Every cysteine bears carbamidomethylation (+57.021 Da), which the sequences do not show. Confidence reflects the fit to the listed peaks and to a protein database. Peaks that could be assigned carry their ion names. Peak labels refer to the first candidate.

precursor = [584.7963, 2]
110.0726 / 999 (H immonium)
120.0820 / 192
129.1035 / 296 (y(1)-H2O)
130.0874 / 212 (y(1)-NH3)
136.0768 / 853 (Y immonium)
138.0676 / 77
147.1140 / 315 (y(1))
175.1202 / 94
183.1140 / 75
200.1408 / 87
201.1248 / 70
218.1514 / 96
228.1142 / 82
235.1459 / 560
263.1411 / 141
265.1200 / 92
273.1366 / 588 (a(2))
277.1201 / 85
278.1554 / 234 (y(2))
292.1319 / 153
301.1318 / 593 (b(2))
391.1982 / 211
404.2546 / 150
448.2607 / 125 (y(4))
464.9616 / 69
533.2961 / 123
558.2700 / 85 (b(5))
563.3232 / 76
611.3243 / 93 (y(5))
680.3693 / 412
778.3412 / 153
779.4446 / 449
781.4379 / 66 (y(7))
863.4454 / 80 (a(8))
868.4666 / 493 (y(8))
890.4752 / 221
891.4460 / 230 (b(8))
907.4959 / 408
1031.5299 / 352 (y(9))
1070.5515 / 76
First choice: HYSGLYGLMK (0.65); else HYSGIYGLMK (0.35)
Likely co-fragmented peptide: VYQVFESVAK, 2+, precursor 585.32. Ions: y(2) 218.1514, b(2) 263.1411, b(3) 391.1982, y(4) 404.2546, y(5) 533.2961, y(6) 680.3693, y(8) 907.4959

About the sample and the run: The specimen is from Homo sapiens. Cleaved with trypsin. The fragments were produced by HCD.